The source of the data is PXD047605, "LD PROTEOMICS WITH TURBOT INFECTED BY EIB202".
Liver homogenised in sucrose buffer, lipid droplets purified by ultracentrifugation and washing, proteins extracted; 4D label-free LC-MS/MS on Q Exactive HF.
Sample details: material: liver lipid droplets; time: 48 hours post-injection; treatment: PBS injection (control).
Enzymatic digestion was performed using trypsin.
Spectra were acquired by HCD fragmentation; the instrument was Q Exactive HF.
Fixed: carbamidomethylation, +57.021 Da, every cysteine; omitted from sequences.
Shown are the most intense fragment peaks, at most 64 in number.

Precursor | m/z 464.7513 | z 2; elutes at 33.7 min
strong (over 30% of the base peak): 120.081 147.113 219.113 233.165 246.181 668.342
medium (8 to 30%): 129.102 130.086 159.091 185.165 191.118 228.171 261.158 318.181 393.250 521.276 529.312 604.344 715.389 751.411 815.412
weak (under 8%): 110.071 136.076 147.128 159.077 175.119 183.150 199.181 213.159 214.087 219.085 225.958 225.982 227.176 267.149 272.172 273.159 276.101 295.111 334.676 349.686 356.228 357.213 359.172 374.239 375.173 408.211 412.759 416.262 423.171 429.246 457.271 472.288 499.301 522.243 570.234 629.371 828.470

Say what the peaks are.
147.113 [y1 +K] | 246.181 [y2 +V] | 374.239 [y3 +Q] | 521.276 [y4 +M[Oxidation]] | 668.342 [y5 +F] | 334.676 [y5^2] | 815.412 [y6 +F] | 408.211 [y6^2] | 261.158 [b2 +LF] | 129.102 [y1-H2O] | 130.086 [y1-NH3] | 228.171 [y2-H2O] | 356.228 [y3-H2O] | 357.213 [y3-NH3] | 604.344 [y5-CH4SO] | 751.411 [y6-CH4SO] | 233.165 [a2] | 276.101 [internal M[Oxidation]Q] | 295.111 [internal FM[Oxidation]] | 375.173 [internal M[Oxidation]QV] | 423.171 [internal FM[Oxidation]Q] | 570.234 [internal FFM[Oxidation]Q] | 120.081 [F immonium]

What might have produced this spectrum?
* LFFM[Oxidation]QVK - 0.99